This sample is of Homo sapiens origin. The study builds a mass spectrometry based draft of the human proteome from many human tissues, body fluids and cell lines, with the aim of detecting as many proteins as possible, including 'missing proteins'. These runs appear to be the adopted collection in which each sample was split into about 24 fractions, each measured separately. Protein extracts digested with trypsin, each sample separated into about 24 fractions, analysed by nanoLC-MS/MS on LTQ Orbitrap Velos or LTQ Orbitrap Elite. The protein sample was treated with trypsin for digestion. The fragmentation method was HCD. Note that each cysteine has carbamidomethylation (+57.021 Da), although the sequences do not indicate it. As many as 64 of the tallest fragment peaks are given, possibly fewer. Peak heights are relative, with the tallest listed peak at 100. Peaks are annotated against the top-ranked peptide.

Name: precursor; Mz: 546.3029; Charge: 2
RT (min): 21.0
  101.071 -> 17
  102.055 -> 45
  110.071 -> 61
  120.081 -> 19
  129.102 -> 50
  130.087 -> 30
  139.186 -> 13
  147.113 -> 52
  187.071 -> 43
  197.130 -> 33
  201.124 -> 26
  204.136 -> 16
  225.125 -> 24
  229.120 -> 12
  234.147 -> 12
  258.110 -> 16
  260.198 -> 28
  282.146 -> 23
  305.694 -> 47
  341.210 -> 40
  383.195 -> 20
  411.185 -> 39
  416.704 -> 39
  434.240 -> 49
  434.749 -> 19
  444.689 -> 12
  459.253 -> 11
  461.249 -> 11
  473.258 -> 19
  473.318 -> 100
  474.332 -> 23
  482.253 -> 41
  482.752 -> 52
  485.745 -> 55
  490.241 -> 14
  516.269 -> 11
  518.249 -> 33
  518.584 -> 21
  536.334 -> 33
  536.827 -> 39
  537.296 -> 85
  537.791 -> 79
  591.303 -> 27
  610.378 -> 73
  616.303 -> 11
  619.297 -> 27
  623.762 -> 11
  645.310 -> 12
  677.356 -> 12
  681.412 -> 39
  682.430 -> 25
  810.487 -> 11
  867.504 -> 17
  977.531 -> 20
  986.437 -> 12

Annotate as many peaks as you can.
101.071 imm. Q; 102.055 imm. E; 110.071 imm. H; 129.102 y1-H2O; 130.087 y1-NH3; 147.113 y1; 187.071 GE internal; 197.130 a2; 225.125 b2; 258.110 GEA internal; 260.198 y2; 282.146 b3; 305.694 y5++; 341.210 y6++; 383.195 a4; 411.185 b4; 416.704 b8++; 434.240 y8++; 473.258 b9++; 473.318 y4; 537.296 precursor-H2O++; 537.791 precursor-NH3++; 610.378 y5; 681.412 y6

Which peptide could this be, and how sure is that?
[Gln->pyro-Glu]-QLGEAHGRLK
Confidence: confident

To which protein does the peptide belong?
Early endosome antigen 1 (EEA1, Q15075), residues 429 to 438.

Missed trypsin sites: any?
The count is 1, after R8.

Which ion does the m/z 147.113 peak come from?
Identity of m/z 147.113: y1 - the last residue (K), charge 1+.